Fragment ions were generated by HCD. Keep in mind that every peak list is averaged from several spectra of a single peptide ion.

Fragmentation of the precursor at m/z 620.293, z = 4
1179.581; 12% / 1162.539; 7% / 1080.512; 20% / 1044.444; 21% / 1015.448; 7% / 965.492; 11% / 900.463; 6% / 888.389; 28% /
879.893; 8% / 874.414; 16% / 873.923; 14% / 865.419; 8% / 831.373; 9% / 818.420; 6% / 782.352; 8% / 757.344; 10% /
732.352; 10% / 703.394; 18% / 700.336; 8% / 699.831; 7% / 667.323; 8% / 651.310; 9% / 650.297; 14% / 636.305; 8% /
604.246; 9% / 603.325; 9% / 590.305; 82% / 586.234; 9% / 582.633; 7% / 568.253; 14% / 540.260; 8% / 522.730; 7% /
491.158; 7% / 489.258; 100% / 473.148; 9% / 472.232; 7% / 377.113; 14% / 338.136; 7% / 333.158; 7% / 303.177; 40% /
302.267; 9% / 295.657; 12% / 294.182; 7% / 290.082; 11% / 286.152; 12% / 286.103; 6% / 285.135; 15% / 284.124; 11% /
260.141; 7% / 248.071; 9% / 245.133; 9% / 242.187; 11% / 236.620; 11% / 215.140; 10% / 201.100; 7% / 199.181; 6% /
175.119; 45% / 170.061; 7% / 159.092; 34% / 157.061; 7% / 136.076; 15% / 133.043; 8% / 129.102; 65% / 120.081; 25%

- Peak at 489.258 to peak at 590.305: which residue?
  It works out to 101.047, which fits threonine (T) (residue mass 101.048).

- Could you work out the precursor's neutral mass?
  2477.143 Da, found by subtracting 1.00728 from the m/z and multiplying the difference by 4.

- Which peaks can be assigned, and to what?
  120.081 Imm-F; 133.043 Imm-C(cam); 159.092 Imm-W; 175.119 y1; 215.140 int(LT); 236.620 y3-NH3++; 242.187 int(LK); 245.133 y3++; 248.071 int(SC(+57.02)); 284.124 int(PAD); 285.135 int(FH); 286.152 y2-NH3; 290.082 int(C(+57.02)E); 295.657 y4++; 303.177 y2; 377.113 int(SC(+57.02)E); 472.232 y3-NH3; 473.148 b5-H2O; 489.258 y3; 491.158 b5; 568.253 int(PADFH); 586.234 b6-H2O; 590.305 y4; 604.246 b6; 650.297 b12++; 667.323 int(PADFHV); 699.831 b13++; 700.336 b13++ iso1; 703.394 y5; 757.344 b14++; 818.420 y6; 865.419 y14-NH3++; 873.923 y14++; 874.414 y14++ iso1; 879.893 b16-NH3++; 888.389 b16++; 965.492 y7; 1015.448 b10; 1080.512 y8; 1162.539 b11; 1179.581 y9

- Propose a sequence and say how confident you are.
  1. GGSC(+57.02)ELKPADFHVDFDLTWQR | secure, 99%

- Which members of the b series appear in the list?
  b5, b6, b10, b11, b12, b13, b14 and b16.

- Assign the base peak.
  The peak at m/z 489.258 is assigned to y3, which represents the last 3 residues (WQR), charge 1+.

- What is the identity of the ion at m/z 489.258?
  At m/z 489.258 the ion is y3, which denotes the last 3 residues (WQR), charge 1+.

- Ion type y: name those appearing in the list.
  y1, y2, y3, y4, y5, y6, y7, y8, y9 and y14.